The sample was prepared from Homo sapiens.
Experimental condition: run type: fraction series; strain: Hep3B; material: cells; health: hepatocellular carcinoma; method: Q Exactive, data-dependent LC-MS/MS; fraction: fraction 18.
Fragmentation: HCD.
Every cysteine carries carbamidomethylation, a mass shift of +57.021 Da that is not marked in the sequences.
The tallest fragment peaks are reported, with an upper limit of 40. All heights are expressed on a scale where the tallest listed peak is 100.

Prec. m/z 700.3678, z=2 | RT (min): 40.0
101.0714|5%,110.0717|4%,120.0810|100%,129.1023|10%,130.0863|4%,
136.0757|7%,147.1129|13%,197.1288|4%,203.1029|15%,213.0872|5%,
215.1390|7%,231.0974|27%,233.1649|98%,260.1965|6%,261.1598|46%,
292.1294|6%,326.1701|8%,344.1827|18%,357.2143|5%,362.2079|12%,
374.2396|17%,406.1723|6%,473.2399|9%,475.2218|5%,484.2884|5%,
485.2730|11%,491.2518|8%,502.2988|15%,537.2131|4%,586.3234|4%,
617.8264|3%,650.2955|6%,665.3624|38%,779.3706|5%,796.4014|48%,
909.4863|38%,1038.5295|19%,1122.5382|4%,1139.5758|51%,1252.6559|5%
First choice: FLTELMYQNLK
How sure: 0.99
Molecular formula: C65H102N14O18S
Theoretical neutral mass: 1398.7217 Da
Bonds covered: 10 of 10
Protein's organism: Homo sapiens
Neutral mass: 1398.721 Da
Order not fixed by the main ion series: none
Interpreted peaks: imm Q (101.0714); imm F (120.0810); y1-H2O (129.1023); y1-NH3 (130.0863); imm Y (136.0757); y1 (147.1129); internal-LT-H2O (197.1288); internal-TE-CO (203.1029); internal-TE-H2O (213.0872); internal-LT (215.1390); internal-TE (231.0974); a2 (233.1649); y2 (260.1965); b2 (261.1598); internal-YQ (292.1294); internal-LTE-H2O (326.1701); internal-LTE (344.1827); y3-NH3 (357.2143); b3 (362.2079); y3 (374.2396); internal-YQN (406.1723); b4-H2O (473.2399); internal-TELM (475.2218); y4-H2O (484.2884); y4-NH3 (485.2730); b4 (491.2518); y4 (502.2988); internal-MYQN (537.2131); b5-H2O (586.3234); y10-H2O 2+ (617.8264); y5 (665.3624); y6-NH3 (779.3706); y6 (796.4014); y7 (909.4863); y8 (1038.5295); b9-H2O (1122.5382); y9 (1139.5758); y10 (1252.6559)